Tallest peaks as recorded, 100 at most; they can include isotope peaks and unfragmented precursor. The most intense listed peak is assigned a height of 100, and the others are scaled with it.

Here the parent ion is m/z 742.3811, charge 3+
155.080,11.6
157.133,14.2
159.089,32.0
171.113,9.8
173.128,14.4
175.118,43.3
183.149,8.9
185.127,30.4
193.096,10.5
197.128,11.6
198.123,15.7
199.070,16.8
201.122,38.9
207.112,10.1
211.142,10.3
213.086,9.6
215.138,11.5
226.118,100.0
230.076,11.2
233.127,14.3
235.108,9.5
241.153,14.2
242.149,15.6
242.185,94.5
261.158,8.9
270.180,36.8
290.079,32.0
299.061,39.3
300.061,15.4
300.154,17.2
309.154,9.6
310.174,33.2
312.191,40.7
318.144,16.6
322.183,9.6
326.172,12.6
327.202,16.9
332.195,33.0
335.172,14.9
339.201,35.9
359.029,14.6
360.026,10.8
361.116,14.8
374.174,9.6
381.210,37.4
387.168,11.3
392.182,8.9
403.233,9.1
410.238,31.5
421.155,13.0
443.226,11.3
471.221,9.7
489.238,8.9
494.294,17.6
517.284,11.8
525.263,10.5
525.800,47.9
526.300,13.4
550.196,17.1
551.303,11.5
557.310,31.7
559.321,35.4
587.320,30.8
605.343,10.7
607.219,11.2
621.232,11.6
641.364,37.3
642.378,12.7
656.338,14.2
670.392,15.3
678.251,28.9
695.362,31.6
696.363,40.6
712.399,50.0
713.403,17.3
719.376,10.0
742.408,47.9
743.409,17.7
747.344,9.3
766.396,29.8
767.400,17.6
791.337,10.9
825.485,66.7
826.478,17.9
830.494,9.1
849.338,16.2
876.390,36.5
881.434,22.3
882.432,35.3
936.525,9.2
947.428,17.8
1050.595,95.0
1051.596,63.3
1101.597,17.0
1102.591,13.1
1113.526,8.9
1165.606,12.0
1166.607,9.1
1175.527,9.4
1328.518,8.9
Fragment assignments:
ion	m/z
y2	310.17
y3	381.21
y4	494.29
y5	641.36
y6	712.40
y7	825.49
y9	1050.60
y9++	525.80
y10	1165.61
b2	270.18
b3	327.20
b5	587.32
b6	747.34
b7	876.39
b8	947.43
b10	1175.53
y6-NH3	695.36
y8-NH3	936.53
y9-NH3++	517.28
a2	242.19
a5	559.32
ALD internal	300.15
GPY internal	318.14
LDP internal	326.17
LAF internal	332.20
PQL internal	339.20
C[Carbamidomethyl]EA internal	361.12
AFIA internal	403.23
PQLA internal	410.24
PYC[Carbamidomethyl] internal	421.16
PYC[Carbamidomethyl]E internal	550.20
PYC[Carbamidomethyl]EA internal	621.23
PQLAFI internal	670.39
y9++ M+1	526.30
y6 M+1	713.40
y9 M+1	1051.60
y10 M+1	1166.61
Top candidate: [Carbamidomethyl]-VLGPYC[Carbamidomethyl]EALDPQLAFIAYK, probability 0.70
Neutral mass: 2224.121 Da

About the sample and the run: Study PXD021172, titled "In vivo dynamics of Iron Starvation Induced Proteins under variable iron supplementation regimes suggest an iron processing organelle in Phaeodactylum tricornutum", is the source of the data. The analysed material came from Phaeodactylum tricornutum. Sample conditions: material: cells. The digesting enzyme was trypsin. Source instrument: Q Exactive Plus.